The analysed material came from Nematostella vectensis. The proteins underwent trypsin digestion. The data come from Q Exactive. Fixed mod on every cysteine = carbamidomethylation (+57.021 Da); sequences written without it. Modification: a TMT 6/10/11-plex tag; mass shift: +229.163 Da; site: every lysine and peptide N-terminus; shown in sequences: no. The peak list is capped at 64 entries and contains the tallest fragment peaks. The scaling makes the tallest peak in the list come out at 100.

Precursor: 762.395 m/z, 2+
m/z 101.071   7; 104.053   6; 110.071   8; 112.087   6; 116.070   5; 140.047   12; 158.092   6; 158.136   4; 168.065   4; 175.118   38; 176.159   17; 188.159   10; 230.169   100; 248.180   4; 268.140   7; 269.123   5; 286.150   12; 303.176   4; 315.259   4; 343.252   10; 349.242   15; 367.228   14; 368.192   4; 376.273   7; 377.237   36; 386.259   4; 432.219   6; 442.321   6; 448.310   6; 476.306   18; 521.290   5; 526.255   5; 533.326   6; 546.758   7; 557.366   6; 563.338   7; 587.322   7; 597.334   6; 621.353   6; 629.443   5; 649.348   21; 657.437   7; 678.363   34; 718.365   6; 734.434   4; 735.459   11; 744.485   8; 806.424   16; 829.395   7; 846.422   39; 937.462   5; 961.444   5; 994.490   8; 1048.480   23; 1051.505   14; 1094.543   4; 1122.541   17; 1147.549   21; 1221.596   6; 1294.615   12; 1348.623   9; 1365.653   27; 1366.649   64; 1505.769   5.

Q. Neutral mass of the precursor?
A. Neutral mass: 1522.775 Da; formula: (m/z − 1.00728) × 2.

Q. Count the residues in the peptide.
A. 12 residues.

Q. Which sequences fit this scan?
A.
1. FVSDQMGGAVQR [99%]

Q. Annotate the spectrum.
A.
Imm-Q 101.071
Imm-M 104.053
Imm-R-NH3 112.087
y(1)-NH3 158.092
y(1) 175.118
whole tag 230.169
y(2)-NH3 286.150
y(2) 303.176
a(1) 349.242
b(1) 377.237
a(2) 448.310
b(2) 476.306
b(3) 563.338
y(6) 587.322
b(4) 678.363
y(7) 718.365
b(5) 806.424
y(8)-NH3 829.395
y(8) 846.422
b(6) 937.462
y(9) 961.444
b(7) 994.490
y(10) 1048.480
b(8) 1051.505
a(9) 1094.543
b(9) 1122.541
y(11) 1147.549